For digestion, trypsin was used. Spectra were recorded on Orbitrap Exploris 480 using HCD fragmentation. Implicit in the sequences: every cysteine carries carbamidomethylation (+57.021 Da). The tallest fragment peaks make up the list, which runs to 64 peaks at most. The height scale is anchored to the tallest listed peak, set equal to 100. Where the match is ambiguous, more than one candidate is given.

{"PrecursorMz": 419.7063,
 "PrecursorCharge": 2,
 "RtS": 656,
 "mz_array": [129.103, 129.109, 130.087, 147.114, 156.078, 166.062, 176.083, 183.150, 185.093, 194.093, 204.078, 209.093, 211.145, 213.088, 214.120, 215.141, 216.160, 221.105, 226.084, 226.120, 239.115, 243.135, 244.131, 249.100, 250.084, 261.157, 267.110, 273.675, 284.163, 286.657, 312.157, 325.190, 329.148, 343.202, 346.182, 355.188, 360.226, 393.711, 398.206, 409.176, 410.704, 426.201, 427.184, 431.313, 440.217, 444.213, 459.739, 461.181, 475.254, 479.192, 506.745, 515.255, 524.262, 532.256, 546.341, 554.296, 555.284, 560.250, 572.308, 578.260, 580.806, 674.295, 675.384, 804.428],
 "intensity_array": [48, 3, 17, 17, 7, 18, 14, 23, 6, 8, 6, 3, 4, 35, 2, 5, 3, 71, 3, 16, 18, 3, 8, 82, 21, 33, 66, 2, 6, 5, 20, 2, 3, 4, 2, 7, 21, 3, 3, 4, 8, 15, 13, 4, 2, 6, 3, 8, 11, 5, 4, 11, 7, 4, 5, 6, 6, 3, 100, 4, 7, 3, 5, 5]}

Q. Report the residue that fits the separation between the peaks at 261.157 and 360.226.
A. The interval measures 99.069 and matches valine (V), residue mass 99.068.

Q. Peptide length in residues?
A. Residue count: 7.

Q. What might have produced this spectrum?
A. EHPDVNK (near certain)

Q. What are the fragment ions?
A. y5 (572.308), b2-H2O (249.100), b2 (267.110), y1-H2O (129.103), int(PD) (213.088), y2 (261.157), y3 (360.226), int(PDV) (312.157), a2 (239.115), y1 (147.114), y1-NH3 (130.087), int(PDVN) (426.201), y4 (475.254), y2-NH3 (244.131), prec-H2O²⁺ (410.704), b4-H2O (461.181), y6²⁺ (355.188), int(PD-CO) (185.093), y5-NH3 (555.284), y5-H2O (554.296), b4 (479.192), y5²⁺ (286.657), b5 (578.260), y3-NH3 (343.202), b6-H2O (674.295), b5-H2O (560.250), int(DVN) (329.148), int(VN) (214.120), y6-H2O²⁺ (346.182)

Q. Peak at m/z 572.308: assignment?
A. m/z 572.308 = y5; the last 5 residues (PDVNK), charge 1+.

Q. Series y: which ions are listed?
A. y1, y2, y3, y4, y5 and y6.

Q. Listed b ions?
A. b2, b4 and b5.

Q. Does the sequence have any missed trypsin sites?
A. Zero.